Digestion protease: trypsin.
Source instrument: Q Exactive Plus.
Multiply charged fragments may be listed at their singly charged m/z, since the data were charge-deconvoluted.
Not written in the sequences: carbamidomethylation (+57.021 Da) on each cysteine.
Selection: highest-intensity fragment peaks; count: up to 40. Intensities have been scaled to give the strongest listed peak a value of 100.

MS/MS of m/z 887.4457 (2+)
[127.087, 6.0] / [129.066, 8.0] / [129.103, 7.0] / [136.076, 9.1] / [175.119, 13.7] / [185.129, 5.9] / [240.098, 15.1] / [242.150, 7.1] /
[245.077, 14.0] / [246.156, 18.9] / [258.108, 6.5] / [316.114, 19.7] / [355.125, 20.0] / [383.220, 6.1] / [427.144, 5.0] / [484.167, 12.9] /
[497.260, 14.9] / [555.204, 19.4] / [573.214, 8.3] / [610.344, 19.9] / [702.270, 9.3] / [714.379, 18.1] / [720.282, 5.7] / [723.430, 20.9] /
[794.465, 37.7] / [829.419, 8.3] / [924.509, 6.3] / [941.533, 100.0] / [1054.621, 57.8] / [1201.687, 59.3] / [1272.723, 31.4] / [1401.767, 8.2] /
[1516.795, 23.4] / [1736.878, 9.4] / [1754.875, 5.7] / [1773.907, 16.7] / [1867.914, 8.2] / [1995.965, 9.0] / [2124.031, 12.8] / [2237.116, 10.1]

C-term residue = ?
Arginine (R)

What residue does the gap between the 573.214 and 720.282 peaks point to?
Measured gap 147.068 versus residue mass 147.068: a match to phenylalanine (F).

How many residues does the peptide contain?
A total of 15 residues.

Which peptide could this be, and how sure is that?
EQDEAFIFALLNHAR
How sure: 0.99

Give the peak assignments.
175.119 (y1), 246.156 (y2), 383.220 (y3), 497.260 (y4), 610.344 (y5), 723.430 (y6), 794.465 (y7), 941.533 (y8), 1054.621 (y9), 1201.687 (y10), 1272.723 (y11), 1401.767 (y12), 1516.795 (y13), 258.108 (b2), 573.214 (b5), 720.282 (b6), 924.509 (y8-NH3), 240.098 (b2-H2O), 355.125 (b3-H2O), 484.167 (b4-H2O), 555.204 (b5-H2O), 702.270 (b6-H2O), 1773.907 (precursor), 185.129 (int. AL), 245.077 (int. DE), 316.114 (int. DEA)